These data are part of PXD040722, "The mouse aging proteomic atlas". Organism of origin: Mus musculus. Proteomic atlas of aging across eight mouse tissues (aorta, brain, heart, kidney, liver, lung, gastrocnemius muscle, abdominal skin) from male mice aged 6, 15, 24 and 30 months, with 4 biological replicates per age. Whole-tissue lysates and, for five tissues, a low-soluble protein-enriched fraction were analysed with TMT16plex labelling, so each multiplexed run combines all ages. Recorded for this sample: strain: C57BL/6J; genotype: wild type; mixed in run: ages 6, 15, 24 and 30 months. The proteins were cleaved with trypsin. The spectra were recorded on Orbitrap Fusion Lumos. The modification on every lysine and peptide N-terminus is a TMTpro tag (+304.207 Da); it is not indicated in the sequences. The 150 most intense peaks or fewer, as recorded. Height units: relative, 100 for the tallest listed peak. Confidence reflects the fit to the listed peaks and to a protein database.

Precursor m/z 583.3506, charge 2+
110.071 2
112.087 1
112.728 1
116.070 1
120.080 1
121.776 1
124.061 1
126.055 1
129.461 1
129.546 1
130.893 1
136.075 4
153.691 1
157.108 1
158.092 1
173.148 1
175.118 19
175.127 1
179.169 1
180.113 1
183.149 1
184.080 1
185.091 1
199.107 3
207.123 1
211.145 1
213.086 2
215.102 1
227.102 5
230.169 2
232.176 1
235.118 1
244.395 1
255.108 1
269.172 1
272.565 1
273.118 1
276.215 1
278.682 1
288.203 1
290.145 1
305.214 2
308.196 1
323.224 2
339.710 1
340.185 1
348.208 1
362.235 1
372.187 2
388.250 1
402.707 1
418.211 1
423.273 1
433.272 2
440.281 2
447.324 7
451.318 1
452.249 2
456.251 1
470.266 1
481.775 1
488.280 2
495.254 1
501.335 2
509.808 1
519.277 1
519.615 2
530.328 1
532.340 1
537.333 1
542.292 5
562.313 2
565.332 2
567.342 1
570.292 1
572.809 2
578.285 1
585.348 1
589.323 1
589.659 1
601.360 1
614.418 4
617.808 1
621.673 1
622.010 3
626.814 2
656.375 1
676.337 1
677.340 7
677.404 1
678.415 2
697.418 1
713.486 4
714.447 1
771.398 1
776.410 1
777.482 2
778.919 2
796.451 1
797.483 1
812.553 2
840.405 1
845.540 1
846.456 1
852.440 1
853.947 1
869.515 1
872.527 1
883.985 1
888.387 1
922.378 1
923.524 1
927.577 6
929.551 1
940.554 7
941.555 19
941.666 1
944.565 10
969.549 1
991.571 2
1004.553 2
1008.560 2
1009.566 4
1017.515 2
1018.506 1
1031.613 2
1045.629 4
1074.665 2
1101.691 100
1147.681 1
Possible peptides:
  M[Oxidation]ILVVDR: 90%
Calculated monoisotopic mass: 1164.6861 Da | Matched intensity: 19% | Backbone bonds with an ion: 6 of 6 | Neutral mass: 1164.687 Da
Peak assignments: 175.118 is y1+ +R; 290.145 is y2+ +D; 488.280 is y4+ +VV; 601.360 is y5+ +L; 714.447 is y6+ +I; 452.249 is b1+ +M[Oxidation]; 565.332 is b2+ +I; 678.415 is b3+ +L; 777.482 is b4+ +V; 991.571 is b6+ +VD; 157.108 is y1-H2O+; 158.092 is y1-NH3+; 273.118 is y2-NH3+; 372.187 is y3-NH3+; 470.266 is y4-H2O+; 697.418 is y6-NH3+; 501.335 is b2-CH4SO+; 614.418 is b3-CH4SO+; 713.486 is b4-CH4SO+; 812.553 is b5-CH4SO+; 927.577 is b6-CH4SO+; 537.333 is a2+; 112.087 is Imm-R-NH3; 305.214 is tag ion